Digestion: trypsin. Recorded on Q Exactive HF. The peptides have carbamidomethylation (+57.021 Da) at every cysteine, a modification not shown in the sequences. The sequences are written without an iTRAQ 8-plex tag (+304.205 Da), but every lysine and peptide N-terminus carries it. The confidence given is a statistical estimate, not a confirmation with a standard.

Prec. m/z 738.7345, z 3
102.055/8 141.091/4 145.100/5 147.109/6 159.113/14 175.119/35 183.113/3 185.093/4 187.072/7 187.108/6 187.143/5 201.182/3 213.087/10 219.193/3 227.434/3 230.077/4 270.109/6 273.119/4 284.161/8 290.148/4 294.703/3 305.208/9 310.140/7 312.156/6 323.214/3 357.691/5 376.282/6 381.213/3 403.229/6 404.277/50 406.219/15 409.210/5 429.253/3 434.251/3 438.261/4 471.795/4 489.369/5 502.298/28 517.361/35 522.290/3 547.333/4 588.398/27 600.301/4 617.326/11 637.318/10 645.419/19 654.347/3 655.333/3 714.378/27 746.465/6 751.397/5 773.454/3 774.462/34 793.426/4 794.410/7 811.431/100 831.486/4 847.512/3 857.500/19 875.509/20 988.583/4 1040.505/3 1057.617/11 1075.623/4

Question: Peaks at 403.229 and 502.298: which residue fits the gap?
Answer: The peaks are 99.069 apart, matching valine (V) with residue mass 99.068.

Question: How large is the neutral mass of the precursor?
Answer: 2213.182 Da; that is (m/z − 1.00728) times 3.

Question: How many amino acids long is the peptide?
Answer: It has 18 residues.

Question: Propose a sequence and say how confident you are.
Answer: VLAGETLSVNDPPDVLDR
Probability: 99%
Lower-ranked matches: none close

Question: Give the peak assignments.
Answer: 811.43 is y7; 404.28 is b1; 517.36 is b2; 175.12 is y1; 774.46 is b5; 502.30 is y4; 588.40 is b3; 714.38 is y6; 875.51 is b6; 857.50 is b6-H2O; 645.42 is b4; 406.22 is y7++; 159.11 is int(SV-CO); 1057.62 is b8-H2O; 617.33 is y5; 637.32 is int(PPDVLD); 213.09 is int(DP); 102.06 is imm(E); 310.14 is int(DPP); 187.07 is int(GE); 794.41 is y7-NH3; 403.23 is y3; 187.11 is int(SV); 376.28 is a1; 746.47 is a5; 312.16 is int(PDV); 409.21 is int(PPDV); 357.69 is y6++; 489.37 is a2; 793.43 is y7-H2O; 185.09 is int(DP-CO); 1075.62 is b8; 230.08 is int(ND); 273.12 is y2-NH3; 600.30 is y5-NH3; 290.15 is y2; 988.58 is b7; 522.29 is int(PPDVL); 847.51 is a6; 1040.51 is y9

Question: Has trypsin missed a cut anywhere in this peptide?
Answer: Missed sites: 0.